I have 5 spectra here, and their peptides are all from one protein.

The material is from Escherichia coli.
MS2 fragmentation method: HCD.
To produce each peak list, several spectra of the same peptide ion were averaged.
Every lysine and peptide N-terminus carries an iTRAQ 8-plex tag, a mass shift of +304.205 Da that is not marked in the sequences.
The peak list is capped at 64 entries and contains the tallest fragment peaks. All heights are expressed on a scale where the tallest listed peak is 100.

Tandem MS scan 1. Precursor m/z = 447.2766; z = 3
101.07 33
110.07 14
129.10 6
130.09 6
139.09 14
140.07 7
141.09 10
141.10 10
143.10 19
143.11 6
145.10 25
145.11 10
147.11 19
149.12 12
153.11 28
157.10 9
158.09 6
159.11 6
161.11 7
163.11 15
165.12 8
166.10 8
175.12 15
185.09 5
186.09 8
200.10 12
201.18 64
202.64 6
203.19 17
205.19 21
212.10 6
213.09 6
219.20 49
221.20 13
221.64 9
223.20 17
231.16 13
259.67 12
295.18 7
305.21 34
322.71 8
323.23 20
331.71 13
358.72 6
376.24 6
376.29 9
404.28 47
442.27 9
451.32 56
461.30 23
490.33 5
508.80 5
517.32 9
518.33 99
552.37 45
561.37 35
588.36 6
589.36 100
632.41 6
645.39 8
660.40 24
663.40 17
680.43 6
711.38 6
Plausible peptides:
1) VGGAAQTK	confident, 99%
Ions assigned:
m/z 589.36: b(4)
m/z 518.33: b(3)
m/z 451.32: y(1)
m/z 404.28: b(1)
m/z 552.37: y(2)
m/z 561.37: a(4)
m/z 305.21: whole tag
m/z 101.07: Q immonium
m/z 660.40: b(5)
m/z 461.30: b(2)
m/z 663.40: y(3)-NH3
m/z 331.71: y(3)-H2O^2
m/z 200.10: int. GAA
m/z 376.29: a(1)
m/z 186.09: int. GGA
m/z 632.41: a(5)
m/z 680.43: y(3)
m/z 490.33: a(3)

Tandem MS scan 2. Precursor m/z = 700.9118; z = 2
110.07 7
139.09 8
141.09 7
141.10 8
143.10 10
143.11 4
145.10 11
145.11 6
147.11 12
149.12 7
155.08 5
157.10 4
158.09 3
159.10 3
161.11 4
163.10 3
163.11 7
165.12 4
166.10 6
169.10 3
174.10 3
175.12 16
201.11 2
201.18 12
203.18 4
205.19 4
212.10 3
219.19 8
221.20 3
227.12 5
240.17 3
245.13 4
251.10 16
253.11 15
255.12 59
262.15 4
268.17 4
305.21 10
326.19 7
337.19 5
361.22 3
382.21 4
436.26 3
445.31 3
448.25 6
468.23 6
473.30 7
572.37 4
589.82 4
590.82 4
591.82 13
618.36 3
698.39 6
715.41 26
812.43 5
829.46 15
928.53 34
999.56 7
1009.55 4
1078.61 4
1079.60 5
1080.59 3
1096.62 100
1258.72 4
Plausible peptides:
1) PAVNPGISVSR	confident, 99%
Ions assigned:
m/z 928.53: y(9)
m/z 715.41: y(7)
m/z 175.12: y(1)
m/z 829.46: y(8)
m/z 305.21: whole tag
m/z 473.30: b(2)
m/z 999.56: y(10)
m/z 698.39: y(7)-NH3
m/z 448.25: y(4)
m/z 812.43: y(8)-NH3
m/z 382.21: int. AVNP
m/z 572.37: b(3)
m/z 268.17: int. PGI
m/z 245.13: y(2)-NH3
m/z 262.15: y(2)
m/z 618.36: y(6)
m/z 158.09: y(1)-NH3
m/z 445.31: a(2)
m/z 361.22: y(3)

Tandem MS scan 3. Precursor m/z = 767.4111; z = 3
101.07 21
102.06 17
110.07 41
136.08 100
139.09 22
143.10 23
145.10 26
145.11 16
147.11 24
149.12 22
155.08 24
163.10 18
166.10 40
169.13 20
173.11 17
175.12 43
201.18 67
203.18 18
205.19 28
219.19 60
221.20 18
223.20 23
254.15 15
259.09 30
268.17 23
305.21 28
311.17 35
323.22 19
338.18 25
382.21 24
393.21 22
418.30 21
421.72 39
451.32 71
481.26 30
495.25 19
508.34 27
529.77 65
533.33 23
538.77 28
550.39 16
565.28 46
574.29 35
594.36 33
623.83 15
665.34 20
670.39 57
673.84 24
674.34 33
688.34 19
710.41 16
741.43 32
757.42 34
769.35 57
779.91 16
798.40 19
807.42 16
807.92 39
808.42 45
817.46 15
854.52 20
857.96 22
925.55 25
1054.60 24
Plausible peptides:
1) LDHDGFSAVEAIAPGVIER	confident, 99%
Ions assigned:
m/z 529.77: b(7)-H2O^2
m/z 670.39: b(3)
m/z 565.28: b(8)-H2O^2
m/z 175.12: y(1)
m/z 110.07: H immonium
m/z 421.72: b(5)^2
m/z 574.29: b(8)^2
m/z 741.43: y(7)
m/z 305.21: whole tag
m/z 538.77: b(7)^2
m/z 925.55: y(9)
m/z 1054.60: y(10)
m/z 533.33: b(2)
m/z 393.21: b(4)^2
m/z 418.30: b(1)
m/z 854.52: y(8)
m/z 495.25: b(6)^2
m/z 688.34: b(10)^2
m/z 102.06: E immonium
m/z 807.42: y(16)-NH3^2
m/z 254.15: int. PGV
m/z 623.83: b(9)^2

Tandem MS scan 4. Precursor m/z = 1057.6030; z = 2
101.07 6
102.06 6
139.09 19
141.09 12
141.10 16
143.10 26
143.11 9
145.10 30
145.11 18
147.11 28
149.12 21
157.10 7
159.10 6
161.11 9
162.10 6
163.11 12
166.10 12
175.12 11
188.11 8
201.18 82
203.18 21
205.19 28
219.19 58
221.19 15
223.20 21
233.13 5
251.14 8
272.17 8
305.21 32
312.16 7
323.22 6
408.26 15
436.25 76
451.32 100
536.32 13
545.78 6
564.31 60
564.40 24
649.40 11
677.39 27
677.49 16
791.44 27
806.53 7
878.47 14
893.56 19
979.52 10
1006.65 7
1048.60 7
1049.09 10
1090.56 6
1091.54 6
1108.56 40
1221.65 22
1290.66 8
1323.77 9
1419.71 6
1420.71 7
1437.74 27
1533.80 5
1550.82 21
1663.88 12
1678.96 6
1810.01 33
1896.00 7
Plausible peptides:
1) MQLNSTEISELIK	confident, 99%
Ions assigned:
m/z 451.32: y(1)
m/z 436.25: b(1)
m/z 564.31: b(2)
m/z 1108.56: b(7)
m/z 305.21: whole tag
m/z 791.44: b(4)
m/z 677.39: b(3)
m/z 564.40: y(2)
m/z 1221.65: b(8)
m/z 1550.82: b(11)
m/z 893.56: y(5)
m/z 677.49: y(3)
m/z 408.26: a(1)
m/z 878.47: b(5)
m/z 536.32: a(2)
m/z 1663.88: b(12)
m/z 649.40: a(3)
m/z 979.52: b(6)
m/z 1049.09: parent-NH3^2
m/z 1323.77: y(9)
m/z 1290.66: b(9)-H2O
m/z 1006.65: y(6)
m/z 1420.71: b(10)-H2O+i
m/z 1048.60: parent-H2O^2
m/z 806.53: y(4)
m/z 102.06: E immonium
m/z 1090.56: b(7)-H2O
m/z 1419.71: b(10)-H2O
m/z 101.07: Q immonium
m/z 1678.96: y(12)
m/z 1091.54: b(7)-NH3
m/z 1533.80: b(11)-NH3

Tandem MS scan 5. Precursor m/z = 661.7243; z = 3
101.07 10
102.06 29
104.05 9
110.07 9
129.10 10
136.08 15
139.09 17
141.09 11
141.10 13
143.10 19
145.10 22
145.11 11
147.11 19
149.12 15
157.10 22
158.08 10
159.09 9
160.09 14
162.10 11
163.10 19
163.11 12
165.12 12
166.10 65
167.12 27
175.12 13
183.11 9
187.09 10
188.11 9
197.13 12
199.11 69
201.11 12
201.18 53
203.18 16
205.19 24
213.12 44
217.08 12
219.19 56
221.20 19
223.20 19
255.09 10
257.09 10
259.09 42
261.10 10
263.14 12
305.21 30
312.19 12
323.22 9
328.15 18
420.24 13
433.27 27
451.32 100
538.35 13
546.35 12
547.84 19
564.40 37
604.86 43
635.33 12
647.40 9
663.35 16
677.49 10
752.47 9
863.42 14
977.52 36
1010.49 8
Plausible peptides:
1) QLNSTEISELIK	confident, 99%
Ions assigned:
m/z 451.32: y(1)
m/z 564.40: y(2)
m/z 977.52: b(6)
m/z 305.21: whole tag
m/z 102.06: E immonium
m/z 433.27: b(1)
m/z 546.35: b(2)
m/z 101.07: Q immonium
m/z 677.49: y(3)

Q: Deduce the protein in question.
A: ATP synthase subunit alpha (atpA, P0ABB0).

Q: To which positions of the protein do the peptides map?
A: MQLNSTEISELIK (1-13), QLNSTEISELIK (2-13), LDHDGFSAVEAIAPGVIER (121-139), PAVNPGISVSR (366-376), VGGAAQTK (377-384).

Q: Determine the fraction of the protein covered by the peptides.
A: They cover 51 of 513 residues (10%).